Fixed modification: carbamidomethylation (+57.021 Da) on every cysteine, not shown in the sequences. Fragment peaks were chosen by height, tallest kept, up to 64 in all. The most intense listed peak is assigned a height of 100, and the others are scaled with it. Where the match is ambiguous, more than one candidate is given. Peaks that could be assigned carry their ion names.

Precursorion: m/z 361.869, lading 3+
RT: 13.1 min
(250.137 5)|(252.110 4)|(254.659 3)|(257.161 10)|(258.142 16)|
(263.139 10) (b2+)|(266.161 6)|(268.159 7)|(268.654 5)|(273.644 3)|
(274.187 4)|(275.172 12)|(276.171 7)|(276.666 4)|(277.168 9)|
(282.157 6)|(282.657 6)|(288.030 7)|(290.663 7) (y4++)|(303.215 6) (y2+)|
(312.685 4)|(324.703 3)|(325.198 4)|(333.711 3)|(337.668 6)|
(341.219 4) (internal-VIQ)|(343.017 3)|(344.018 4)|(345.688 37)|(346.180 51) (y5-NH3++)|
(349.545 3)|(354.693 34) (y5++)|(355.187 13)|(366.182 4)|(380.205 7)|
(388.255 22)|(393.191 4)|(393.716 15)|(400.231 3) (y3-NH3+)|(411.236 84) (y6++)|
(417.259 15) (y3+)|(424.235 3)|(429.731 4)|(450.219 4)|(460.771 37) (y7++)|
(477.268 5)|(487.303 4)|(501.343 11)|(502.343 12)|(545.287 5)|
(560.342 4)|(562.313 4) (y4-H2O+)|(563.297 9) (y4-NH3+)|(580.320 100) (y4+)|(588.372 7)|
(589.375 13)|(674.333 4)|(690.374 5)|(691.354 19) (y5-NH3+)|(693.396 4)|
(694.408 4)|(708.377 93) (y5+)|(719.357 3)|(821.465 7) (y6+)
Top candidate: YVIQYNKR [confident]
Modified residues: none
Calculated monoisotopic mass: 1082.5873 Da
Intensity explained: 59%
Bonds covered: 6 of 7
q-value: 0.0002
Order not shown by the fragments: K7-R8

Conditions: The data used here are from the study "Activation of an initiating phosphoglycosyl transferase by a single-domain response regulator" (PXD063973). Species: Myxococcus xanthus DK 1622. Recorded for this sample: strain: DK1622 background; material: cells. Protease for the digest: trypsin. Spectra were recorded on Orbitrap Exploris 480 using HCD fragmentation.